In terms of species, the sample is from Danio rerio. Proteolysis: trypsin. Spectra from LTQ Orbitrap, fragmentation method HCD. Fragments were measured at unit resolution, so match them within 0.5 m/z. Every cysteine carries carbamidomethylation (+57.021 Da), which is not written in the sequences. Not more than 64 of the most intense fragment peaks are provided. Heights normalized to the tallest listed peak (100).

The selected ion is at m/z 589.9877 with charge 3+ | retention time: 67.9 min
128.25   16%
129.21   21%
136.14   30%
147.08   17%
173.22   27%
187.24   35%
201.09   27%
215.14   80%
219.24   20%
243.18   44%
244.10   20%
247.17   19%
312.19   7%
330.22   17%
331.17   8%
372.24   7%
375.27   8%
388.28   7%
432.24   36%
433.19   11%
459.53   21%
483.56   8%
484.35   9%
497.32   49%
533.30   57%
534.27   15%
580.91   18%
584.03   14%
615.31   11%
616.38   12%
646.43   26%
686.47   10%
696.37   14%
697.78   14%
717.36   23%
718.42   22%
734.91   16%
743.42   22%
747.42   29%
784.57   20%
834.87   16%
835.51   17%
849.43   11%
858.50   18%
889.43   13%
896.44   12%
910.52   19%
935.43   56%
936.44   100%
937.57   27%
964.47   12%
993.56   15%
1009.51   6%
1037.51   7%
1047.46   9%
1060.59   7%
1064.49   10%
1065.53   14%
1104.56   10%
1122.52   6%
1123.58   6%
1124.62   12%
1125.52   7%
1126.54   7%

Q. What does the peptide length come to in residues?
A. It has 16 residues.

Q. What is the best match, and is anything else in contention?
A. VTVTDKDVYTLTGVTR - confident, 99%

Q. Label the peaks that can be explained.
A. 375.27 is y3; 432.24 is y4; 533.30 is y5; 646.43 is y6; 747.42 is y7; 910.52 is y8; 1009.51 is y9; 1124.62 is y10; 734.91 is y13^2; 784.57 is y14^2; 834.87 is y15^2; 201.09 is b2; 858.50 is b8; 1122.52 is b10; 1104.56 is b10-H2O; 173.22 is a2; 616.38 is a6; 584.03 is prec-H2O^3; 136.14 is imm(Y); 433.19 is y4 isotope; 534.27 is y5 isotope; 1125.52 is y10 isotope

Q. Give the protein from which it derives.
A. CD166 antigen homolog A (alcama, Q90460), residues 283 to 298.

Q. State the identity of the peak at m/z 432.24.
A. That peak, m/z 432.24, is y4: the last 4 residues (GVTR), charge 1+.

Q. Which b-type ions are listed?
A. b2, b8 and b10.

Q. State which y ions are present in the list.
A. y3, y4, y5, y6, y7, y8, y9, y10, y13, y14 and y15.